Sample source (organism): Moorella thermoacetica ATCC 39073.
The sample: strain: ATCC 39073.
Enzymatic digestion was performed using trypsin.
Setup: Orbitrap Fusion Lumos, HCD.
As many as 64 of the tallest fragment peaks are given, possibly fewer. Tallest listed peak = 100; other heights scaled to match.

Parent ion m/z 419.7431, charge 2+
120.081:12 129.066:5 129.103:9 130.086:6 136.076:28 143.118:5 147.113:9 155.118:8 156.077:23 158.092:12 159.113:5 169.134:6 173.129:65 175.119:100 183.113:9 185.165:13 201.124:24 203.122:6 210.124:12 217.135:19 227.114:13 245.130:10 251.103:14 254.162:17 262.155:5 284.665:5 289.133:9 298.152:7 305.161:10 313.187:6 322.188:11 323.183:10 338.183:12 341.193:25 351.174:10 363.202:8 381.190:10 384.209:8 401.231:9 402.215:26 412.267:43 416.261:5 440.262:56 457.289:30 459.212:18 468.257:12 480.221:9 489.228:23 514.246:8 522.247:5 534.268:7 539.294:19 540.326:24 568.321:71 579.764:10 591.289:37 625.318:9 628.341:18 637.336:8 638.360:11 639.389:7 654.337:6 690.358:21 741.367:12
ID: SLVAGLAAH
Certainty: fairly high
Chemical formula: C37H63N11O11; Share of listed intensity explained: 17%; Cleavages seen: 6 of 8; Measured neutral mass: 837.472 Da
Fragment matches:
y1	156.077
a2	173.129
b2-18	183.113
b2	201.124
y2	227.114
y3	298.152
y5	468.257
y6	539.294
y7	638.360